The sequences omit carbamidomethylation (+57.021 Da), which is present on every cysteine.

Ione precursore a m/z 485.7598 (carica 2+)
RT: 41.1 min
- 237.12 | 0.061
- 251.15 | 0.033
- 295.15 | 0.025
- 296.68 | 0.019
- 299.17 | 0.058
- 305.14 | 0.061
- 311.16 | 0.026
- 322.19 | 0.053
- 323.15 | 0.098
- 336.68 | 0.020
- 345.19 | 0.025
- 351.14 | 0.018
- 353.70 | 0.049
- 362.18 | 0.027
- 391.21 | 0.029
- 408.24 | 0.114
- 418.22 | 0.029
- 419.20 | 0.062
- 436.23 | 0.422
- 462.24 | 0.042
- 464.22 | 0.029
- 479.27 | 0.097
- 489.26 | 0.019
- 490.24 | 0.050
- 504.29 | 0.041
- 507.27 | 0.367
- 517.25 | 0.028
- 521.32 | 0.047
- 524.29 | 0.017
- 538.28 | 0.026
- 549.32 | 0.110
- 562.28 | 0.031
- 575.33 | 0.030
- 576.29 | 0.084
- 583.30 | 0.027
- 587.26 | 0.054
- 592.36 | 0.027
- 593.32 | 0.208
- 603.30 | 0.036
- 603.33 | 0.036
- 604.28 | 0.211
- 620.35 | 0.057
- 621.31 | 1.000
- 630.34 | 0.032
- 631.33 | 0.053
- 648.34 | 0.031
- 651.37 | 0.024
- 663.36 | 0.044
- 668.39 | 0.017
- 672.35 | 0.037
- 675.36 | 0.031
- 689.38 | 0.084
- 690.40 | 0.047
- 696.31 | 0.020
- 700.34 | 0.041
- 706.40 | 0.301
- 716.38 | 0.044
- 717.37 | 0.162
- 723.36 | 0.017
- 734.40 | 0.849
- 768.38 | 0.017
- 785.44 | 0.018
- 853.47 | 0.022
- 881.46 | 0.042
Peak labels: 237.12 [y2], 251.15 [internal IH], 299.17 [b3], 311.16 [b6 2+], 322.19 [internal AIH], 323.15 [internal HAN], 336.68 [y6 2+], 408.24 [a4], 418.22 [b4-H2O], 419.20 [b4-NH3], 436.23 [b4], 479.27 [a5], 489.26 [b5-H2O], 490.24 [b5-NH3], 507.27 [b5], 593.32 [a6], 603.30 [b6-H2O], 604.28 [b6-NH3], 621.31 [b6], 672.35 [y6], 706.40 [a7], 716.38 [b7-H2O], 717.37 [b7-NH3], 734.40 [b7], 785.44 [y7], 853.47 [a8], 881.46 [b8]
Assignment: NAIHANLFA [0.99]
Precursor mass error: +1.9 ppm | Intensity explained: 76% | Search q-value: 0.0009 | From protein: Glucagon receptor (GCGR, P47871) | Residues: 174-182 | Species: Homo sapiens | Peptide ends: one end was not made by the enzyme

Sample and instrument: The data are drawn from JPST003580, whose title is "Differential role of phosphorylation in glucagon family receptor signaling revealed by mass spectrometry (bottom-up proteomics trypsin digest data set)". The material is from Homo sapiens. Conditions of this sample: strain: FreeStyle 293-F; material: cells; treatment: vehicle (DMSO); time: 10 min. Proteolysis was carried out with trypsin.